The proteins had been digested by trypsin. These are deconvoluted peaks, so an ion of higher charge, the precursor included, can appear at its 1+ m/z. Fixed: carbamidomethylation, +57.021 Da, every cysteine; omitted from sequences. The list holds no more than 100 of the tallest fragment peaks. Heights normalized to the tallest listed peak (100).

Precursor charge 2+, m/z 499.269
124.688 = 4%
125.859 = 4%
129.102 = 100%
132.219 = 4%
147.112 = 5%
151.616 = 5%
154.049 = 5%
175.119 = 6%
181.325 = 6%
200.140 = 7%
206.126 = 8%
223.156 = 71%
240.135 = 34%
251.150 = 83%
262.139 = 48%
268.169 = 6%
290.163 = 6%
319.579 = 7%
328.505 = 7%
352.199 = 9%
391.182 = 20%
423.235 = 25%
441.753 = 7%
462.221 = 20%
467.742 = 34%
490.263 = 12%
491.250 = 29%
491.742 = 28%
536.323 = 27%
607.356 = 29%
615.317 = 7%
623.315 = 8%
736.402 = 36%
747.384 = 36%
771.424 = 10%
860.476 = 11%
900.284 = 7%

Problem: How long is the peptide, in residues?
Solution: It has 9 residues.

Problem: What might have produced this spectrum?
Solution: HLTAIAEKD (secure)

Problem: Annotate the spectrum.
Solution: {"223.156": "a2", "251.150": "b2", "262.139": "y2", "352.199": "b3", "391.182": "y3", "423.235": "b4", "462.221": "y4", "490.263": "precursor-H2O^2", "536.323": "b5", "607.356": "b6", "736.402": "b7", "747.384": "y7", "860.476": "y8"}